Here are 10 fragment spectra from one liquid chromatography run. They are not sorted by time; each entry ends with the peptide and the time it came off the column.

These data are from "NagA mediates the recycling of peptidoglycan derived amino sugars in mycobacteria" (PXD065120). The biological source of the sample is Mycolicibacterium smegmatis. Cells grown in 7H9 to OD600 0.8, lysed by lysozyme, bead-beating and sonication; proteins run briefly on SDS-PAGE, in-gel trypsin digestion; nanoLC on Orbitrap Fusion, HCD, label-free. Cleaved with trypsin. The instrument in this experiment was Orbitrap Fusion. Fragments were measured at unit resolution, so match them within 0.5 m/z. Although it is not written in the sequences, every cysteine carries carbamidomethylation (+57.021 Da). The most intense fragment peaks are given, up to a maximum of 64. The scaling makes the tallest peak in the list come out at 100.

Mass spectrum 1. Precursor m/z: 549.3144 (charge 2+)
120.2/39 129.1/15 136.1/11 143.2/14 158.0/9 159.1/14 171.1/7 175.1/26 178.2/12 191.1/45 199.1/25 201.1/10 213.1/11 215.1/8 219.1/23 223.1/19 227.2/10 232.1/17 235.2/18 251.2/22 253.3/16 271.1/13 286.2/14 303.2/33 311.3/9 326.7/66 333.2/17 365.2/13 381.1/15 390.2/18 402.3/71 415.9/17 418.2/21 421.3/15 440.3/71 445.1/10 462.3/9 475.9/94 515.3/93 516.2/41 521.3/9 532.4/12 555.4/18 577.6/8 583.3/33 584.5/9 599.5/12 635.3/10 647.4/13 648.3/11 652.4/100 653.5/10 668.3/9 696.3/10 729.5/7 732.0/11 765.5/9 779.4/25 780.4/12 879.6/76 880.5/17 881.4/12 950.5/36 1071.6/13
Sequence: FAGGLHIVAGR
Estimated probability: 99%
Other possibilities: n/a
Fragment annotation:
y1 +R	175.1
y2 +G	232.1
y3 +A	303.2
y4 +V	402.3
y5 +I	515.3
y6 +H	652.4
y6^2	326.7
y7 +L	765.5
y9 +GG	879.6
y9^2	440.3
y10 +A	950.5
y10^2	475.9
b2 +FA	219.1
b4 +GG	333.2
b6 +LH	583.3
b7 +I	696.3
y2-17	215.1
y6-17	635.3
b2-18	201.1
a2	191.1
a5	418.2
a6	555.4
y5 M+1	516.2
b6 M+1	584.5
y6 M+1	653.5
y9 M+1	880.5
Elution time: 37.5 minutes

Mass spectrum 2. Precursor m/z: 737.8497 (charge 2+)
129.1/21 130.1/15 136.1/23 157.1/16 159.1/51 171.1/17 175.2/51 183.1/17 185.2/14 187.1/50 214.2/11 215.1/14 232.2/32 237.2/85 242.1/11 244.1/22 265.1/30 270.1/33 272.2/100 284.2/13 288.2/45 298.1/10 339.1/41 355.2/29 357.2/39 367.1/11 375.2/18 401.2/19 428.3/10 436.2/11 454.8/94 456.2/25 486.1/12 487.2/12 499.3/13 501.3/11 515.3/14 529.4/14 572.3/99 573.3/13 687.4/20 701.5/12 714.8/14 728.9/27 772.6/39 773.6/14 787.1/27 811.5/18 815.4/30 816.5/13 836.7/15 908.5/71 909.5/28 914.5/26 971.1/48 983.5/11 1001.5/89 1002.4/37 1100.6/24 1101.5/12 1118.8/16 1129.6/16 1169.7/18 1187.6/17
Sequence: DATSVSVQDGPWGR
Estimated probability: 99%
Other possibilities: n/a
Fragment annotation:
y1 +R	175.2
y2 +G	232.2
y4 +PW	515.3
y5 +G	572.3
y6 +D	687.4
y7 +Q	815.4
y8 +V	914.5
y9 +S	1001.5
y9^2	501.3
y10 +V	1100.6
y11 +S	1187.6
b2 +DA	187.1
b3 +T	288.2
b4 +S	375.2
y1-18	157.1
y2-18	214.2
y2-17	215.1
y3-17	401.2
y9-18	983.5
b3-18	270.1
b4-18	357.2
b5-18	456.2
precursor-18^2	728.9
y5 M+1	573.3
y7 M+1	816.5
y9 M+1	1002.4
y10 M+1	1101.5
Elution time: 58.9 minutes

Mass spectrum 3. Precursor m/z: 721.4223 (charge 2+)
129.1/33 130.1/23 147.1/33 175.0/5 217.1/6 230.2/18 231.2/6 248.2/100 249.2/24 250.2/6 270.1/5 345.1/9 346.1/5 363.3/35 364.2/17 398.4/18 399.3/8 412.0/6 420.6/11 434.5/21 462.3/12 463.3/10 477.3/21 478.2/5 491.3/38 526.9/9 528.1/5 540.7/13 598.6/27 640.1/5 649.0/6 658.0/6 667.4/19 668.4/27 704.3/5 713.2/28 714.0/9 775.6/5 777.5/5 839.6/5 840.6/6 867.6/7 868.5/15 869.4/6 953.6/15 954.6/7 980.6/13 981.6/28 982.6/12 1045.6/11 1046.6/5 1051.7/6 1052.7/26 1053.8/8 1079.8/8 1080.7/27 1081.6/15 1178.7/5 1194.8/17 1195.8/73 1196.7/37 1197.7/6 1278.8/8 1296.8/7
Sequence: KLRPGDSLLVDTK
Estimated probability: 99%
Other possibilities: n/a
Fragment annotation:
y1 +K	147.1
y2 +T	248.2
y3 +D	363.3
y4 +V	462.3
y7 +SLL	775.6
b3 +KLR	398.4
b6 +PGD	667.4
b8 +SL	867.6
b8^2	434.5
b9 +L	980.6
b10 +V	1079.8
b11 +D	1194.8
y1-18	129.1
y2-18	230.2
y12-17	1296.8
b4-18	477.3
b12-17	1278.8
a8	839.6
a10	1051.7
y3-18 or y6^2	345.1
b4-18 M+1	478.2
Elution time: 30.6 minutes

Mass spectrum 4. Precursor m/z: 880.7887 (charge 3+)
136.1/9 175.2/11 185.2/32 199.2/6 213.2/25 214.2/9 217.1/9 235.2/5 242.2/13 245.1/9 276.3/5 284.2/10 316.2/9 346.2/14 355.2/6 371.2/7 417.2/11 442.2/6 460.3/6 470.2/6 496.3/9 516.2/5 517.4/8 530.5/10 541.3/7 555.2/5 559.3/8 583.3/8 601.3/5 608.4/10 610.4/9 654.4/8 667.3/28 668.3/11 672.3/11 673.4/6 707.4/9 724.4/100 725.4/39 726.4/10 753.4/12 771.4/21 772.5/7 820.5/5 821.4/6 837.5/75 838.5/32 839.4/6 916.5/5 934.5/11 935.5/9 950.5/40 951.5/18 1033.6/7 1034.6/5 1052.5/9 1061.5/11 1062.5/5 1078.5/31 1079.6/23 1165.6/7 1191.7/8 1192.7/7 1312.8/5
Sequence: LVASETAVYVTDEAIQILGGNGYTR
Estimated probability: 99%
Other possibilities: n/a
Fragment annotation:
y1 +R	175.2
y2 +T	276.3
y4 +GY	496.3
y5 +N	610.4
y6 +G	667.3
y7 +G	724.4
y8 +L	837.5
y9 +I	950.5
y10 +Q	1078.5
y11 +I	1191.7
b2 +LV	213.2
b3 +A	284.2
b4 +S	371.2
b6 +ET	601.3
b7 +A	672.3
b8 +V	771.4
b9 +Y	934.5
b10 +V	1033.6
b10^2	517.4
y7-17	707.4
y8-17	820.5
y10-17	1061.5
b6-18	583.3
b7-18	654.4
b8-18	753.4
b9-18	916.5
a2	185.2
Y immonium	136.1
y6 M+1	668.3
b8 M+1	772.5
y8 M+1	838.5
y9 M+1	951.5
b10 M+1	1034.6
y10-17 M+1	1062.5
y10 M+1	1079.6
y11 M+1	1192.7
Elution time: 108.3 minutes

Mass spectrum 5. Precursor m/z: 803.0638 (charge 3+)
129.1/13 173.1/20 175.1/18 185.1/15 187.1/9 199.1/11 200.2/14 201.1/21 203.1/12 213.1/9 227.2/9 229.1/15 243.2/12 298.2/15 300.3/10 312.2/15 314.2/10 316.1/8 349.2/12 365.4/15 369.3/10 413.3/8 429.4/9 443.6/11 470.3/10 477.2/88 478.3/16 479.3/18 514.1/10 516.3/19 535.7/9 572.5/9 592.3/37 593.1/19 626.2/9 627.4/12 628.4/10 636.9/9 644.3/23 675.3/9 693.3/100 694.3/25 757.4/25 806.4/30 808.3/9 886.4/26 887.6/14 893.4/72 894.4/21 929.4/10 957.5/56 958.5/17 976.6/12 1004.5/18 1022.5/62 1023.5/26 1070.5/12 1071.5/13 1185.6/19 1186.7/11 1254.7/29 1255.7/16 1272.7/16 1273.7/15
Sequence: MRIDQIEALDSIESITDGASSR
Estimated probability: 99%
Other possibilities: n/a
Fragment annotation:
y1 +R	175.1
y3 +SS	349.2
y5 +GA	477.2
y6 +D	592.3
y7 +T	693.3
y8 +I	806.4
y9 +S	893.4
y10 +E	1022.5
b3^2 +MRI	201.1
b4 +D	516.3
b5 +Q	644.3
b6 +I	757.4
b7 +E	886.4
b8 +A	957.5
b8^2	479.3
b9 +L	1070.5
b10 +D	1185.6
b11 +S	1272.7
b11^2	636.9
y7-18	675.3
b11-18	1254.7
y5 M+1	478.3
y6 M+1	593.1
y7 M+1	694.3
b7 M+1	887.6
y9 M+1	894.4
b8 M+1	958.5
y10 M+1	1023.5
b10 M+1	1186.7
b11-18 M+1	1255.7
b11 M+1	1273.7
Elution time: 95.6 minutes

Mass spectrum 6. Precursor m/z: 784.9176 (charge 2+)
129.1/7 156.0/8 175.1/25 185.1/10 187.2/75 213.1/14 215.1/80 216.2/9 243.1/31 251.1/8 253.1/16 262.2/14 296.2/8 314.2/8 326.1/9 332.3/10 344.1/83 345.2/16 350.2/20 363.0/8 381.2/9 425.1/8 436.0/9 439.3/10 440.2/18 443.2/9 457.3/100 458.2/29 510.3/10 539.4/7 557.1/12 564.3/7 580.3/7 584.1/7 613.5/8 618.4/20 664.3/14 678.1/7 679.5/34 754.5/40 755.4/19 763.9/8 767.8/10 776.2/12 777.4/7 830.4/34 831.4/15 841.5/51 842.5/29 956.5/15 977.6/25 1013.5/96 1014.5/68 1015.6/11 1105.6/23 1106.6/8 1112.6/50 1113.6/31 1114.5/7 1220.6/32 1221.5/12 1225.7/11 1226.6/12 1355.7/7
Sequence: TLELVGDSPAEPGKR
Estimated probability: 99%
Other possibilities: n/a
Fragment annotation:
y1 +R	175.1
y7	754.5
y8 +S	841.5
y9 +D	956.5
y10 +G	1013.5
y11 +V	1112.6
y11^2	557.1
y12 +L	1225.7
y13^2 +E	678.1
b2 +TL	215.1
b3 +E	344.1
b3-18	326.1
b5-17	539.4
a2	187.2
b4-18 or y4-18	439.3
y4-17 or b4-17	440.2
y4 or b4	457.3
b6 or y12^2	613.5
precursor-18^2	776.2
y7 M+1	755.4
y8 M+1	842.5
y10 M+1	1014.5
y11 M+1	1113.6
Elution time: 37.1 minutes

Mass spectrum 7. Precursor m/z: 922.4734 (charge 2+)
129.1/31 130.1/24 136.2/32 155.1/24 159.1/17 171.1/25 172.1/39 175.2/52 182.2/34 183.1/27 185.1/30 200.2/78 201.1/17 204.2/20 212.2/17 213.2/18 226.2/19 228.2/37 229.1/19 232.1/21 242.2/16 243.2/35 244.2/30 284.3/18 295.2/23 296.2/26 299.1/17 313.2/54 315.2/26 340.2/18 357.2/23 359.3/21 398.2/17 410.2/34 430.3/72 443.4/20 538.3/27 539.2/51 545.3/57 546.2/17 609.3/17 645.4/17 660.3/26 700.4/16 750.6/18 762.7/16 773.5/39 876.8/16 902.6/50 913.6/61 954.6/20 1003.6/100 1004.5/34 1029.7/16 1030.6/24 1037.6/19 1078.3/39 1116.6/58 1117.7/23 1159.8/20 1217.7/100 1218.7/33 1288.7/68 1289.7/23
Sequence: QAINEATLTELDDAIAR
Estimated probability: 99%
Other possibilities: n/a
Fragment annotation:
y1 +R	175.2
y3 +IA	359.3
y4 +A	430.3
y5 +D	545.3
y6 +D	660.3
y7 +L	773.5
y8 +E	902.6
y9 +T	1003.6
y10 +L	1116.6
y11 +T	1217.7
y12 +A	1288.7
b2 +QA	200.2
b3 +I	313.2
y2-18	228.2
b2-18	182.2
b3-18	295.2
b3-17	296.2
b4-17	410.2
b5-18	538.3
b5-17	539.2
b6-18	609.3
a2	172.1
a7	700.4
precursor-18^2	913.6
y5 M+1	546.2
y9 M+1	1004.5
y10 M+1	1117.7
y11 M+1	1218.7
y12 M+1	1289.7
Elution time: 87.5 minutes

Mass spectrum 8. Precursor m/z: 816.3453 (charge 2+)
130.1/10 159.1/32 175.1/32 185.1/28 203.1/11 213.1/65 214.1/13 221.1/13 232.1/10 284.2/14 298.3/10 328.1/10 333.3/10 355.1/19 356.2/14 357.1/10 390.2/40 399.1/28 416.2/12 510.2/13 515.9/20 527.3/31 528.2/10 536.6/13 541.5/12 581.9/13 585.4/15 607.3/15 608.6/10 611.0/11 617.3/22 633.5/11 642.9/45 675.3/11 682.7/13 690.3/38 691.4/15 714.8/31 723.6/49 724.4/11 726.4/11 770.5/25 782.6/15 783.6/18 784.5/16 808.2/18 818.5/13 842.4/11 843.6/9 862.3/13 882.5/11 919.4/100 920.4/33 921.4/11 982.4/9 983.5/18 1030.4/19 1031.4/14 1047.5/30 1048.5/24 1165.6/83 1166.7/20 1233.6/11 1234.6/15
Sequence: ADPDWQGGDYHGTGR
Estimated probability: 99%
Other possibilities: n/a
Fragment annotation:
y1 +R	175.1
y2 +G	232.1
y3 +T	333.3
y4 +G	390.2
y5 +H	527.3
y6 +Y	690.3
y8 +GD	862.3
y9 +G	919.4
y10 +Q	1047.5
y11 +W	1233.6
y11^2	617.3
y13^2 +PD	723.6
b3 +ADP	284.2
b4 +D	399.1
b5 +W	585.4
y10-17	1030.4
y5 M+1	528.2
y6 M+1	691.4
y9 M+1	920.4
y10-17 M+1	1031.4
y10 M+1	1048.5
Elution time: 28.1 minutes

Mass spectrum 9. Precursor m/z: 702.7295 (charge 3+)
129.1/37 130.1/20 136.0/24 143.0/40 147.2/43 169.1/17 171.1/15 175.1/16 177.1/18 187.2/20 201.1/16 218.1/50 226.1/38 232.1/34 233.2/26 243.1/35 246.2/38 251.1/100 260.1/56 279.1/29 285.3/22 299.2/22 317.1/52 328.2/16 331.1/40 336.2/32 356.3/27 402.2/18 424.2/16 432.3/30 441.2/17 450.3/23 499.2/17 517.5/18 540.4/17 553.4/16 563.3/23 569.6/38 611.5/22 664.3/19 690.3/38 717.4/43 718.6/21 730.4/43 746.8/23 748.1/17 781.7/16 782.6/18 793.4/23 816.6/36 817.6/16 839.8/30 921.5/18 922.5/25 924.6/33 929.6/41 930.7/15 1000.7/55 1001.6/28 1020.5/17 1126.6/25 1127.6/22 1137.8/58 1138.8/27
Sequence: VCGLNALAAVHALVGIDSVVK
Estimated probability: 99%
Other possibilities: n/a
Fragment annotation:
y1 +K	147.2
y2 +V	246.2
y4 +SV	432.3
y7 +GID	717.4
y8 +V	816.6
y9 +L	929.6
y10 +A	1000.7
y11 +H	1137.8
y11^2	569.6
y14^2 +AAV	690.3
y15^2 +L	746.8
b2 +VC	260.1
b3 +G	317.1
y1-18	129.1
b3-18	299.2
a2	232.1
y7 M+1	718.6
y8 M+1	817.6
y9 M+1	930.7
y10 M+1	1001.6
y11 M+1	1138.8
Elution time: 102.5 minutes

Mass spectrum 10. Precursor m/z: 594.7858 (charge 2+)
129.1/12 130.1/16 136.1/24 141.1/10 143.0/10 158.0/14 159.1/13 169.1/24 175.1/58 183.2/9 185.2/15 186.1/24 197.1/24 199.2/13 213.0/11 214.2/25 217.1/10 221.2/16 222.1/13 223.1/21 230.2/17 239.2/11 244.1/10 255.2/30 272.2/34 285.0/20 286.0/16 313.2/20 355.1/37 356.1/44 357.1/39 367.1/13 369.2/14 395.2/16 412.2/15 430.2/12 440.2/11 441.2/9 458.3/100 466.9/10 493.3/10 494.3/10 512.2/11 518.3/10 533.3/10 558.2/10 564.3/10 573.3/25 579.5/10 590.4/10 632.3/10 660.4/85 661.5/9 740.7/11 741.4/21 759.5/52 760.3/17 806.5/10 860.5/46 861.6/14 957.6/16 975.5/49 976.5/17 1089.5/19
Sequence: VNDTVSDWPR
Estimated probability: 99%
Other possibilities: n/a
Fragment annotation:
y1 +R	175.1
y2 +P	272.2
y3 +W	458.3
y4 +D	573.3
y5 +S	660.4
y6 +V	759.5
y7 +T	860.5
y8 +D	975.5
y9 +N	1089.5
b2 +VN	214.2
b4 +DT	430.2
y2-17	255.2
y3-18	440.2
y6-18	741.4
b2-17	197.1
b4-18	412.2
b5-17	512.2
a2	186.1
W immonium	159.1
y5 M+1	661.5
y6 M+1	760.3
y7 M+1	861.6
y8 M+1	976.5
Elution time: 40.8 minutes